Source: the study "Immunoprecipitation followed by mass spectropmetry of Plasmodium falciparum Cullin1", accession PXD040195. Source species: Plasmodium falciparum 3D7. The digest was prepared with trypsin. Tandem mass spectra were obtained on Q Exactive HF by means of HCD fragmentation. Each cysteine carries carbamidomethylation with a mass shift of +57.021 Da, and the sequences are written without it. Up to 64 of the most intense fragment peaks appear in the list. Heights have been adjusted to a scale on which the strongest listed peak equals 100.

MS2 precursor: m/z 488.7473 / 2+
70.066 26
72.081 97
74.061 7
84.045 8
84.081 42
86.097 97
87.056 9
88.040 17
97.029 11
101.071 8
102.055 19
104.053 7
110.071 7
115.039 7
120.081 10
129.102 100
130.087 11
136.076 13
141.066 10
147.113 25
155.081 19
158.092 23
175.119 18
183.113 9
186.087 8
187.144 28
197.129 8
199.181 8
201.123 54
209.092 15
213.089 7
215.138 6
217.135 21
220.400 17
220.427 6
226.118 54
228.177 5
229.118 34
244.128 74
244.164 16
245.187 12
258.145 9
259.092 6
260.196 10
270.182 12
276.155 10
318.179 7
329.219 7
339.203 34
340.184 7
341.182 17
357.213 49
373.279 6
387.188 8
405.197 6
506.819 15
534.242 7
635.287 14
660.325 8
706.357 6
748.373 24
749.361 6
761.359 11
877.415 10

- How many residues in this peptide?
  Number of residues: 8.

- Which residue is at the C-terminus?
  Lysine, K.

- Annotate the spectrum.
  {"147.113": "y1 +K", "276.155": "y2 +E", "405.197": "y3 +E", "534.242": "y4 +E", "635.287": "y5 +T", "748.373": "y6 +L", "877.415": "y7 +E", "229.118": "b2 +VE", "129.102": "y1-H2O", "130.087": "y1-NH3", "258.145": "y2-H2O", "387.188": "y3-H2O", "201.123": "a2", "72.081": "imm V", "74.061": "imm T", "84.045": "imm E-H2O", "84.081": "imm K-NH3", "86.097": "imm L/I", "102.055": "imm E"}

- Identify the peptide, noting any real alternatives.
  VELTEEEK
Probability correct: 99%

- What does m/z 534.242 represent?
  The peak at m/z 534.242 belongs to y4, i.e. the last 4 residues (EEEK), charge 1+.

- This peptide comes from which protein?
  60S ribosomal protein L14, putative (PF3D7_1431700, Q8ILE8), residues 4 to 11.